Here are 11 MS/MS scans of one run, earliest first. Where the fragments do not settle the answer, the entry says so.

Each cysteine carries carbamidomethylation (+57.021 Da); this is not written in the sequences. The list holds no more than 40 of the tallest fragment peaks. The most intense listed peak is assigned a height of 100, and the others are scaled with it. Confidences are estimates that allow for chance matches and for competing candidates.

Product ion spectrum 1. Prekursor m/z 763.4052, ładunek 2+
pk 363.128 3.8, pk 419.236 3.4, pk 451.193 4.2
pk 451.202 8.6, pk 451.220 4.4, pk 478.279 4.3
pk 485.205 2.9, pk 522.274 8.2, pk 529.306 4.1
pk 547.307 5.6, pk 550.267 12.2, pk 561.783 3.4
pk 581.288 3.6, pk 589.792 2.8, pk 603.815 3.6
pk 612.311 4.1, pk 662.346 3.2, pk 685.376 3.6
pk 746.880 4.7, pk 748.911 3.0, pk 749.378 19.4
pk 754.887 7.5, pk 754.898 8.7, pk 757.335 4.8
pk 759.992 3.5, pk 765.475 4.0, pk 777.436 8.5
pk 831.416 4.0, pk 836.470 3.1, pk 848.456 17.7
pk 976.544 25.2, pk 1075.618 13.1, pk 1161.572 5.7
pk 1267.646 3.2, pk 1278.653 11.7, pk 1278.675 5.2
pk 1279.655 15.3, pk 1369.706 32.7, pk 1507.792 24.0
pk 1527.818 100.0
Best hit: GVYMVKVSNGKDTK
Match probability: 0.99
Other possibilities: none
Share of listed intensity explained: 47%
Explained peaks:
451.20  b4
522.27  a5
529.31  y10-H2O^2
550.27  b5
662.35  y6
749.38  y7
754.90  parent-NH3^2
777.44  b7
831.42  y8-NH3
848.46  y8
976.54  y9
1075.62  y10
1278.65  b12
1279.66  b12 13C
1369.71  y12

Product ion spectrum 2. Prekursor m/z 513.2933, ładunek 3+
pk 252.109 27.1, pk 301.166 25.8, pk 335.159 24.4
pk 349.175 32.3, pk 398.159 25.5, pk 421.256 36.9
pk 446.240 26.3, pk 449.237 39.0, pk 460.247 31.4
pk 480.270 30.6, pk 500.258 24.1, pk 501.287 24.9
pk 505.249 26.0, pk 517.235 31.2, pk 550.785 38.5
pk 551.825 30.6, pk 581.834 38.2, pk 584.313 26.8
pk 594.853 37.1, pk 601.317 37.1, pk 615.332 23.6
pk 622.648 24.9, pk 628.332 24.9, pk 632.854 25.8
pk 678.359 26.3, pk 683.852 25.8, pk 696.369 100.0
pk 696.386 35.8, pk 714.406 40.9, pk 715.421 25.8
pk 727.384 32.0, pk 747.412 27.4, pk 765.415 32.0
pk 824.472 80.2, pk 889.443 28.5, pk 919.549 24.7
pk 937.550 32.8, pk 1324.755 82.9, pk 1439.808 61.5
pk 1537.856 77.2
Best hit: VNHHLLKGVYMVK
Match probability: 0.90
Other possibilities: none
Share of listed intensity explained: 32%
Explained peaks:
301.17  b5^2
480.27  y12^3
601.32  b5
696.37  y6
696.39  b12^2
714.41  b6
824.47  y7
937.55  y8
1324.76  y11

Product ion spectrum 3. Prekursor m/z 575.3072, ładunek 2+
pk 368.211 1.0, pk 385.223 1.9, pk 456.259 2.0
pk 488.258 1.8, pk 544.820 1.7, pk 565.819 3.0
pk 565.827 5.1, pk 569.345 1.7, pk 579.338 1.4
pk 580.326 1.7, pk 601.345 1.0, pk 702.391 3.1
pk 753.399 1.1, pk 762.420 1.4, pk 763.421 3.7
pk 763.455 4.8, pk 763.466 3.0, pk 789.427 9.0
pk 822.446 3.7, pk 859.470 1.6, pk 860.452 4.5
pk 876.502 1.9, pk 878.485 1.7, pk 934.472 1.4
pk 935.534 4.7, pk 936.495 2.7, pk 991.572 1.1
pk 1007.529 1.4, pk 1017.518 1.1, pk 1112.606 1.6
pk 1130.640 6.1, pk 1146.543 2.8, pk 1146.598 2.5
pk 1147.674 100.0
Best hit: AAFASTLQNAR
Match probability: 0.90
Other possibilities: none
Share of listed intensity explained: 11%
Explained peaks:
488.26  y4
601.35  y5
702.39  y6
789.43  y7
860.45  y8
1007.53  y9

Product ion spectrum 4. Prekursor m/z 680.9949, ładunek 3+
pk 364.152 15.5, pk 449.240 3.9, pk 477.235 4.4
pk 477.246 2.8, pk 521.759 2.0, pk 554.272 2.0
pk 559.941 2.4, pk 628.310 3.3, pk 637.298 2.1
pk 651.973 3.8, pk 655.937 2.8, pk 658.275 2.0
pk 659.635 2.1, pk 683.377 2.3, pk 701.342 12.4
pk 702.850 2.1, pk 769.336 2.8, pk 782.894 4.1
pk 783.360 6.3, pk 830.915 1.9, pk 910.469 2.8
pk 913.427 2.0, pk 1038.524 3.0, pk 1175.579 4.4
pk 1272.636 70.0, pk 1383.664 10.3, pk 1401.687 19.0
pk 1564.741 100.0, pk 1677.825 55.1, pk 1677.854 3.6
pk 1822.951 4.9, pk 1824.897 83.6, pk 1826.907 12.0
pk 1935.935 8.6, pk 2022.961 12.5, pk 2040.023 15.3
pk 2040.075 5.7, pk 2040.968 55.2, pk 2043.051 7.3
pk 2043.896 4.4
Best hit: SEFIYEPHQYSEKIDR
Match probability: 0.99
Other possibilities: none
Share of listed intensity explained: 81%
Explained peaks:
364.15  b3
449.24  a4
477.24  b4
628.31  y10-NH3^2
701.34  y11^2
769.34  b6
910.47  y7
1038.52  y8
1175.58  y9
1272.64  y10
1383.66  y11-H2O
1401.69  y11
1564.74  y12
1677.83  y13
1824.90  y14
1935.94  y15-H2O
2040.97  parent

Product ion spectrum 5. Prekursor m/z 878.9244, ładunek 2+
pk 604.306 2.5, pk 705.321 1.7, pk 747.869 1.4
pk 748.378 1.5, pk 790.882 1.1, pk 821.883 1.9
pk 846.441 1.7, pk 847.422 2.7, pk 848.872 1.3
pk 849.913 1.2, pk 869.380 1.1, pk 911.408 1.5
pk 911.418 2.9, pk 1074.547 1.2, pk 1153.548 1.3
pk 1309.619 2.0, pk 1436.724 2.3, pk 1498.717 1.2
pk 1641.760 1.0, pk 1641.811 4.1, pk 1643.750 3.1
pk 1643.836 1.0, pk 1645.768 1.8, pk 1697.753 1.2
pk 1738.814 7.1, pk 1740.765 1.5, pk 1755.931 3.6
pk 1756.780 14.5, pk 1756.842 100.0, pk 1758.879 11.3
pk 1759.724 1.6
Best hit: DFGKGVELSNEETGFK
Match probability: 0.90
Other possibilities: none
Share of listed intensity explained: 64%
Explained peaks:
604.31  b6
747.87  y14^2
748.38  y14^2 13C
846.44  b8
911.41  y8
1153.55  y10
1309.62  y12
1641.81  y15
1756.84  parent

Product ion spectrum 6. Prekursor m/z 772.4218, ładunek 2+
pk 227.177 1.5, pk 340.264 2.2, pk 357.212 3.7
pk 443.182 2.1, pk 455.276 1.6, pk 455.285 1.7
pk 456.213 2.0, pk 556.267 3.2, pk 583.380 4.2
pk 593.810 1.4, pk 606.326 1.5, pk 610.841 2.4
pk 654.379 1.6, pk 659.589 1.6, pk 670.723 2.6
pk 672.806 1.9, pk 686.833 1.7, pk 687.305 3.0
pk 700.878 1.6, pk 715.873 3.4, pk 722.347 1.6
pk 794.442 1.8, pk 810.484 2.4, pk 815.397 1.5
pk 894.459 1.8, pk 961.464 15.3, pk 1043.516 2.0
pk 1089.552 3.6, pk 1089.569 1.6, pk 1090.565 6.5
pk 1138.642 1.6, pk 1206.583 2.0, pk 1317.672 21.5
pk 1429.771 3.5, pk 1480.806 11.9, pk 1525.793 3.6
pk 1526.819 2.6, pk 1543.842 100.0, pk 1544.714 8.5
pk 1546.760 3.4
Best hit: LILDKPEESLMQK
Match probability: 0.99
Other possibilities: none
Share of listed intensity explained: 67%
Explained peaks:
227.18  b2
340.26  b3
357.21  int LDK
455.29  b4
583.38  b5
606.33  y5
687.31  int PEESLM
715.87  y12^2
961.46  y8
1089.57  y9
1138.64  b10
1317.67  y11
1543.84  parent

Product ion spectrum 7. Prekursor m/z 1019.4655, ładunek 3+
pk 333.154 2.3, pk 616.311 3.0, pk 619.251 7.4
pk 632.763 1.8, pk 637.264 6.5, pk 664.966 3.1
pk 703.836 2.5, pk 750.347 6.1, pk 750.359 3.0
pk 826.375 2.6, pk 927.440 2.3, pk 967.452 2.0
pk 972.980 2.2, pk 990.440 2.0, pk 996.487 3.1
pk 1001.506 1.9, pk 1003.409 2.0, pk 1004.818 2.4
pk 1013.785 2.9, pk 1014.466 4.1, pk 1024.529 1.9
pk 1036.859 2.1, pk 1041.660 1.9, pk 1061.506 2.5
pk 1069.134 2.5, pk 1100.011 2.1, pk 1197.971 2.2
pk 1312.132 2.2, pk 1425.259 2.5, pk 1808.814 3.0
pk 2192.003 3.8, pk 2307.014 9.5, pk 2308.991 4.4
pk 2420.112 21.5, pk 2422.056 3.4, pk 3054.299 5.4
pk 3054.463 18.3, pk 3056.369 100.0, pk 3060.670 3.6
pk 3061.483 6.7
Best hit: FECTVIDAAQNGVMDSSSRPNADDSTLR
Match probability: 0.60
Other possibilities: none
Explained peaks:
616.31  y11^2
619.25  b5-H2O
637.26  b5
750.35  b6
826.38  y15^2
1013.79  parent-NH3^3
2192.00  y21
2307.01  y22
2420.11  y23
3056.37  parent

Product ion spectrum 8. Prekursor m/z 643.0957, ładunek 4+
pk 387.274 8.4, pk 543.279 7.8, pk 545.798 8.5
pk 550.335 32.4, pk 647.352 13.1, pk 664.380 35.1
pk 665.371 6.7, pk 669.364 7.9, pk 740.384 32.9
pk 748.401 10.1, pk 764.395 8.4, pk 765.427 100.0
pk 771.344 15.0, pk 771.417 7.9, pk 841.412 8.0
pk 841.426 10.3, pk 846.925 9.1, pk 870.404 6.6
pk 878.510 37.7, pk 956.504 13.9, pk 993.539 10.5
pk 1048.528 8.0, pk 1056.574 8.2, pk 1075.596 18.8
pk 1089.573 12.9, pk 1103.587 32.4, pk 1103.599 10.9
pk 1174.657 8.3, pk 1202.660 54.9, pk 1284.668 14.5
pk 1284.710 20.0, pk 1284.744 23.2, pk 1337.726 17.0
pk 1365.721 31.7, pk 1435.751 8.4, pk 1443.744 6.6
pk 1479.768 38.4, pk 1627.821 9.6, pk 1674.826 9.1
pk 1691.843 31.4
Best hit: TTTKPSRTMVVYNPDITNYIVR
Match probability: 0.90
Other possibilities: none
Share of listed intensity explained: 70%
Explained peaks:
387.27  y3
545.80  y9^2
550.34  y4
647.35  y5-NH3
664.38  y5
740.38  b13^2
748.40  y6-NH3
765.43  y6
878.51  y7
993.54  y8
1075.60  a10
1103.59  b10
1174.66  a11
1202.66  b11
1337.73  a12
1365.72  b12
1479.77  b13
1674.83  b15-NH3
1691.84  b15

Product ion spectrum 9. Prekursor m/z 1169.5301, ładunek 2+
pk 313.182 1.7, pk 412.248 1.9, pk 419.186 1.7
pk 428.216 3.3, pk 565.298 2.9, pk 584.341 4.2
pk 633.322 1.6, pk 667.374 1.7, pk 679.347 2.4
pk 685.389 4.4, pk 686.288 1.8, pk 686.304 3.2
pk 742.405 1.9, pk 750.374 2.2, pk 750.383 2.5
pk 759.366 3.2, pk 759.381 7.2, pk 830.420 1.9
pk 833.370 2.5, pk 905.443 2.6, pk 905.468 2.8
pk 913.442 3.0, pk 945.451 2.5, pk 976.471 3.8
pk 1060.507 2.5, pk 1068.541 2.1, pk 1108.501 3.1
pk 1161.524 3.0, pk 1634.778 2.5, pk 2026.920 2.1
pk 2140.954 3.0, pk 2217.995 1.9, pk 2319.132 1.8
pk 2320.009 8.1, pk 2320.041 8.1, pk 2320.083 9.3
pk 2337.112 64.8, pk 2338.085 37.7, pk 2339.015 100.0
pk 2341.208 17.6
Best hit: VNDDELFTSEQFYANPASYK
Match probability: 0.90
Other possibilities: none
Share of listed intensity explained: 6%
Explained peaks:
565.30  y5
679.35  y6
686.30  b6
750.37  y7
833.37  b7
913.44  y8
1060.51  y9
1634.78  y14-H2O
Probably co-isolated: VVNVTATGYYYYDAPNSQWK, 2+, precursor 1170.06. Ions: b6 584.34, b7 685.39, b8 742.41, y6 759.38, y7 830.42, b9 905.47, b10 1068.54, y9 1108.50, y17 2026.92, y18 2140.95

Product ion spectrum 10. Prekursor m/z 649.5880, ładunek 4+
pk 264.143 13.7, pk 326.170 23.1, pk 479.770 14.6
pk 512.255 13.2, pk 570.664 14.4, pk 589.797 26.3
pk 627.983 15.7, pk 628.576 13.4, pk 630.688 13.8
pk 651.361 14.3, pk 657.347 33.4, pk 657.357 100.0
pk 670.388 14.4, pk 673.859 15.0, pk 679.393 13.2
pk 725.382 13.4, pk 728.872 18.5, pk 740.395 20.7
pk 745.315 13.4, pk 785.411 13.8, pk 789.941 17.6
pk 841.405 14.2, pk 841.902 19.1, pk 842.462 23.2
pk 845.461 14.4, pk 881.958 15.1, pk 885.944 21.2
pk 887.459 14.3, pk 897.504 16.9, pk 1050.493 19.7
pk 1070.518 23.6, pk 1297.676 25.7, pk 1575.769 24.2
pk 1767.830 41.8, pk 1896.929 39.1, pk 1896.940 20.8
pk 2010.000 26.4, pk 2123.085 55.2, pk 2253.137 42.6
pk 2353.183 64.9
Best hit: ELTELLKSPENYKDFMPDGLQK
Match probability: 0.90
Other possibilities: none
Share of listed intensity explained: 40%
Explained peaks:
326.17  b3-H2O
589.80  y10^2
657.36  y6
841.41  y14^2
841.90  y14^2 13C
1050.49  y9
1896.93  y16
2010.00  y17
2123.09  y18
2353.18  y20

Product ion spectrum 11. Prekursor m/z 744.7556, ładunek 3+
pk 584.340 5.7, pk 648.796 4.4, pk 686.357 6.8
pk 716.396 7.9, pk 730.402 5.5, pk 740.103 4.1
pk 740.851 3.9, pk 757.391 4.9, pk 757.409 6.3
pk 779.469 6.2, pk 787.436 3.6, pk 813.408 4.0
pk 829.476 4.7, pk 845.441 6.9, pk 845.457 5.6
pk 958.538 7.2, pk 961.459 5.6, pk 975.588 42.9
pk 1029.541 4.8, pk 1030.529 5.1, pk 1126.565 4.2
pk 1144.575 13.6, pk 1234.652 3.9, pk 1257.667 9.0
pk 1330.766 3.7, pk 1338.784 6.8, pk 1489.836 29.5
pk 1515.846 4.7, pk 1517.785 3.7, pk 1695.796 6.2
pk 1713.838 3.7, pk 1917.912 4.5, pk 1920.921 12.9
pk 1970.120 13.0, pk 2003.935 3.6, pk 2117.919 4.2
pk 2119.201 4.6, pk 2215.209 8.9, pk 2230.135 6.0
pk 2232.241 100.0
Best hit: NFDKLVNAQNLPVIKDYLK
Match probability: 0.90
Other possibilities: none
Share of listed intensity explained: 50%
Explained peaks:
716.40  int PVIKDY
779.47  y6
975.59  y8
1030.53  b9
1126.57  b10-H2O
1144.58  b10
1257.67  b11
1330.77  y11
1515.85  y13
2232.24  parent

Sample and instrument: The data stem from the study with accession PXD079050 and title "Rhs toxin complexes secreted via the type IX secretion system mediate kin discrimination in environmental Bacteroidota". Sample species: Chryseobacterium nematophagum. Overnight culture supernatants were filtered and proteins precipitated with TCA, then digested with trypsin by FASP. Peptides were run by nanoLC on a C18 Aurora column coupled to a timsTOF HT in DDA-PASEF mode. Experimental condition: material: culture supernatant (secreted proteins); genotype: wild type; time: overnight culture; extract: TCA precipitation. Proteins were cut into peptides with trypsin. Acquisition instrument: timsTOF HT.